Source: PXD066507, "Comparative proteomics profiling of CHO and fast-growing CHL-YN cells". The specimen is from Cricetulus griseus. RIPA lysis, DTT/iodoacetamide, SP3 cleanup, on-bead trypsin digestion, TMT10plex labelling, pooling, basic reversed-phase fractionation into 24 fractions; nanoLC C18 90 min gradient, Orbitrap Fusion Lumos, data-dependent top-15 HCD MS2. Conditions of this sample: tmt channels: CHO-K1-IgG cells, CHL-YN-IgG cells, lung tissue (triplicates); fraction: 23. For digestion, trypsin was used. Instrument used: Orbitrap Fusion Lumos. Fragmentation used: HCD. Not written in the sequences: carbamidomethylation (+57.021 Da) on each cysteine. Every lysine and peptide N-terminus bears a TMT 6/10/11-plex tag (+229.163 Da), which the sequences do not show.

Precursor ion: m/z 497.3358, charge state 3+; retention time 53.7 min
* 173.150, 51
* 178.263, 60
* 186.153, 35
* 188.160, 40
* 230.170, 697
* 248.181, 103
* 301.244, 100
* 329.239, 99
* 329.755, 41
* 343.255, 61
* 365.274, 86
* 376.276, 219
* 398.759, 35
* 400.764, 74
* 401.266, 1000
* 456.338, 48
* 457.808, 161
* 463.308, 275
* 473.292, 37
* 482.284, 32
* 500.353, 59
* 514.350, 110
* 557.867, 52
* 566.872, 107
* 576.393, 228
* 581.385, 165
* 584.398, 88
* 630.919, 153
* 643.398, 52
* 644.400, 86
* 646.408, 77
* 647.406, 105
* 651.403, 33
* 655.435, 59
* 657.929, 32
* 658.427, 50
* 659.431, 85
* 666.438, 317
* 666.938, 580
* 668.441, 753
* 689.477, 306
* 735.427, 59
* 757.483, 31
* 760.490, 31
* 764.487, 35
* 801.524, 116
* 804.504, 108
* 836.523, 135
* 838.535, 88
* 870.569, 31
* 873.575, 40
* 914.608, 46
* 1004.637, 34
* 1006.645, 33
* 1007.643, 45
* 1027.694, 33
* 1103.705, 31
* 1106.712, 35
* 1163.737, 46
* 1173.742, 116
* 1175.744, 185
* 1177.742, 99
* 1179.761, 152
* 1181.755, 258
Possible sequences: {"VKDILSK": "likely", "VKDLISK": "long shot"}
I/L variants: identical fragment masses.
Observed mass: 1488.986 Da
Ions assigned for the leading candidate:
- 230.170: cleaved tag
- 301.244: a1
- 329.239: b1
- 376.276: y1
- 401.266: b3++
- 457.808: b4++
- 463.308: y2
- 514.350: b5++
- 557.867: b6++
- 576.393: y3
- 581.385: y6++
- 689.477: y4
- 801.524: b3
- 804.504: y5
- 914.608: b4
- 1027.694: b5